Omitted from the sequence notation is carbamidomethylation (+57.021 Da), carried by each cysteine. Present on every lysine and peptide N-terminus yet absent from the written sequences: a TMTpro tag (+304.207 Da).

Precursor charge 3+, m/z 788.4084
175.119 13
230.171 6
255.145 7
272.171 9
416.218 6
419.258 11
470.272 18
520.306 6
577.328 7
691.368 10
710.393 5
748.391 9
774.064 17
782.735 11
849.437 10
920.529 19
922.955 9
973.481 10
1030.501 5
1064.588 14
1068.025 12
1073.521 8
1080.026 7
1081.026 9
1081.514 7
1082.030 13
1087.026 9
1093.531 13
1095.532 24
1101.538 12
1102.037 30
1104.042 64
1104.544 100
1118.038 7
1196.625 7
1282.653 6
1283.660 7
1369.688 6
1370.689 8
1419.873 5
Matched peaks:
175.119 → y1
255.145 → y2-17
272.171 → y2
419.258 → b1
470.272 → y4
520.306 → b2
577.328 → b3
691.368 → b4
710.393 → y6-17
748.391 → b5
782.735 → precursor-17(3+)
849.437 → b6
920.529 → y8-17
1064.588 → y10-17
1282.653 → y12-17
1283.660 → y12-17+i
1369.688 → y13-17
1370.689 → y13-17+i
Likeliest peptide: NTGNGTQSSMGSPLTRPTPR
Certainty: good
Lower-ranked matches: none
Modified residues: only the fixed ones
Formula: C90[13C]7H164N30[15N]2O34S
Monoisotopic mass: 2362.1984 Da
Mass error: +2.1 ppm
Matched intensity: 32%
Backbone bonds with an ion: 9 of 19
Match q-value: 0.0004
Source protein: CLIP-associating protein 2 (CLASP2, O75122)
Species: Homo sapiens

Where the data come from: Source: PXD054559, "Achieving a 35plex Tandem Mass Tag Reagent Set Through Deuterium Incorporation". The origin of the sample is Homo sapiens. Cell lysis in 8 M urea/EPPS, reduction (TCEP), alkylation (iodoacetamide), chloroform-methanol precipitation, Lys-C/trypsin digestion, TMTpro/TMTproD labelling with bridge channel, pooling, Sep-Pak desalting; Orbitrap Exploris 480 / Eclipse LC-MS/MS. Sample conditions: material: cells. Enzyme: trypsin. Spectra were acquired by HCD fragmentation.